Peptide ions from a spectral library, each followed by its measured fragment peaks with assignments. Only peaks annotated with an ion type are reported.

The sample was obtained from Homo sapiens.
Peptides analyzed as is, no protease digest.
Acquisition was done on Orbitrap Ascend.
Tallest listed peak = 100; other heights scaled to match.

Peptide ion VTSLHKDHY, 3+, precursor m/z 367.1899
	110.071  100 <Imm-H>
	136.076  62 <Imm-Y>
	173.129  45 <a2>
	182.082  30 <y1>
	201.123  24 <b2>
	319.139  44 <y2>
	341.160  31 <y5-18(2+)>
	350.165  45 <y5(2+)>
	381.189  27 <HKD internal>
	406.708  37 <y6(2+)>
	434.167  27 <y3>
	500.748  32 <y8(2+)>
	518.251  26 <HKDH internal>
	562.265  52 <y4>
	699.323  83 <y5>
Confidence: 99%